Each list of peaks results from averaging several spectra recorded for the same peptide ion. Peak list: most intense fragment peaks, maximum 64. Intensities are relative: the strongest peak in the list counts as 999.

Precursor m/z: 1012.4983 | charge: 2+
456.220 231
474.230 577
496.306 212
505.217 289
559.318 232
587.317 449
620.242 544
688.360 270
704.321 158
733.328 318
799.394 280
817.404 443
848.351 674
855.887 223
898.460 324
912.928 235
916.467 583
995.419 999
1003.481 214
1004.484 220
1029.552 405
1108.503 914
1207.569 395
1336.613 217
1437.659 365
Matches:
- LSLC(+57.02)ITEVLFDIDADGDK, probability 99%
Chemical formula: C88H142N20O32S
Residues the ladder does not order: L1-L3, A14-K18
Labelled peaks:
456.220 231 b4-H2O
474.230 577 b4
496.306 212 unassigned
505.217 289 y5
559.318 232 a5
587.317 449 b5
620.242 544 y6
688.360 270 b6
704.321 158 unassigned
733.328 318 y7
799.394 280 b7-H2O
817.404 443 b7
848.351 674 y8
855.887 223 y15++
898.460 324 b8-H2O
912.928 235 unassigned
916.467 583 b8
995.419 999 y9
1003.481 214 prec-H2O++
1004.484 220 unassigned
1029.552 405 b9
1108.503 914 y10
1207.569 395 y11
1336.613 217 y12
1437.659 365 y13

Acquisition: The sample comes from Zea mays. Fragmentation used: CID.